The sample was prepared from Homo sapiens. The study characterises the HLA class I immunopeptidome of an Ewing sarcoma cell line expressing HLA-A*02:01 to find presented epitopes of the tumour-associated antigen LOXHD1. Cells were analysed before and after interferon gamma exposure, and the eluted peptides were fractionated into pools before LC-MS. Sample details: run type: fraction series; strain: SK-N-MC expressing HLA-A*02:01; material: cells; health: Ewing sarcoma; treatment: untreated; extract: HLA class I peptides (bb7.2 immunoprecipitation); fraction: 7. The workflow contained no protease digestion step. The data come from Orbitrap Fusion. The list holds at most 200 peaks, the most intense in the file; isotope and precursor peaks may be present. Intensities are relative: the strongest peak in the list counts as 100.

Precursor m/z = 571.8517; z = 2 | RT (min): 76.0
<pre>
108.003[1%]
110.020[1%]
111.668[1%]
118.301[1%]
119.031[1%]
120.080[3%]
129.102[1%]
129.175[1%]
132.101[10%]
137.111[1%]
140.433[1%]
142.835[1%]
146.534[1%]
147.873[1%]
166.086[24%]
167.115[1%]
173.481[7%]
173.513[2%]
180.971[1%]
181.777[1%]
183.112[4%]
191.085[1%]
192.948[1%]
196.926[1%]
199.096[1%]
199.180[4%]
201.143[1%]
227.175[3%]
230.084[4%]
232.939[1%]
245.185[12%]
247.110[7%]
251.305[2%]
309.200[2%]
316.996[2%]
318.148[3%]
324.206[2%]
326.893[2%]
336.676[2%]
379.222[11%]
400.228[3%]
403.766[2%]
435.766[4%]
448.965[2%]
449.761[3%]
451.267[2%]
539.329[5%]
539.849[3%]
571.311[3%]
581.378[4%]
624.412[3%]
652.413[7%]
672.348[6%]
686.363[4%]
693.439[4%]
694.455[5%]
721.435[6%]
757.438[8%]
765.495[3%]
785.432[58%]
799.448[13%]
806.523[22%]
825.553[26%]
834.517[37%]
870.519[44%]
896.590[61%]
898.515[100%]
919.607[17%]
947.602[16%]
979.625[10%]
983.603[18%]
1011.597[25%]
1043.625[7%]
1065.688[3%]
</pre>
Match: VM[Oxidation]APRTLLLL
Match probability: 0.99
Mods: oxidation on M2 | Elemental formula: C52H95N13O13S | Calculated mass: 1141.6893 Da | Intensity explained: 72% | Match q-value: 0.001 | Protein match: HLA class I histocompatibility antigen, A alpha chain (HLA-A, P04439) | Species: Homo sapiens | Order not shown by the fragments: P4-T6
Annotation: 898.515 -> b8, 896.590 -> y8, 785.432 -> b7, 870.519 -> a8, 834.517 -> b8-CH4SO, 825.553 -> y7, 1011.597 -> b9, 983.603 -> a9, 947.602 -> b9-CH4SO, 245.185 -> y2, 979.625 -> y9-CH4SO, 132.101 -> y1, 757.438 -> a7, 247.110 -> b2, 1043.625 -> y9, 721.435 -> b7-CH4SO, 672.348 -> b6, 694.455 -> int PRTLLL, 183.112 -> b2-CH4SO, 581.378 -> int PRTLL, 318.148 -> b3, 449.761 -> b8(2+), 227.175 -> y2-H2O, 539.849 -> precursor-CH4SO(2+), 336.676 -> b6(2+)